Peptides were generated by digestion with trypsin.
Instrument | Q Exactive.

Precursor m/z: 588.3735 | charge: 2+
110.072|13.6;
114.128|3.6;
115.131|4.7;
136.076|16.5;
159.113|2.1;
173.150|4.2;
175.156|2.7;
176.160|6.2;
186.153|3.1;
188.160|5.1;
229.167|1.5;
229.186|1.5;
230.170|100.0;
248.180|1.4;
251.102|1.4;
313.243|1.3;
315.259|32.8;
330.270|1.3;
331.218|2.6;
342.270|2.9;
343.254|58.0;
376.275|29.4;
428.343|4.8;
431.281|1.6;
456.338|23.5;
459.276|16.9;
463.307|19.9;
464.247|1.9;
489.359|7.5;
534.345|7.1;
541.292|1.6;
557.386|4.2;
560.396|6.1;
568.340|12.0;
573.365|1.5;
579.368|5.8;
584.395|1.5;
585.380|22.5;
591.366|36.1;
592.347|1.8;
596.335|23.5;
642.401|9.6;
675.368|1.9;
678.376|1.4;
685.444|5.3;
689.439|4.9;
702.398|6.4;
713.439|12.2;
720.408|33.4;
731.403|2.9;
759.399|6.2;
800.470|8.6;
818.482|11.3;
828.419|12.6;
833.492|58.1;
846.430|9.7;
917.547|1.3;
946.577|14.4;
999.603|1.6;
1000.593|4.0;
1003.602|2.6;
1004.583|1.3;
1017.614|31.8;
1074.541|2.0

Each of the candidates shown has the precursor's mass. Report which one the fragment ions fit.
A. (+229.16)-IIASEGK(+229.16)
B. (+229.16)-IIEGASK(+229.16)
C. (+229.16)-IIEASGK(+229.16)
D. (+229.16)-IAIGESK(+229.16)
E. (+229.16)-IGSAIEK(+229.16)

Select B ((+229.16)-IIEGASK(+229.16)). The number of matched b and y ions is 6 for A, 12 for B, 8 for C, 8 for D and 5 for E.

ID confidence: 99%
Labelled peaks:
mz,ion
230.170,tag ion
315.259,a1
343.254,b1
376.275,y1
428.343,a2
456.338,b2
463.307,y2
534.345,y3
557.386,a3
579.368,precursor-H2O 2+
585.380,b3
591.366,y4
642.401,b4
685.444,a5
702.398,y5-H2O
713.439,b5
720.408,y5
800.470,b6
833.492,y6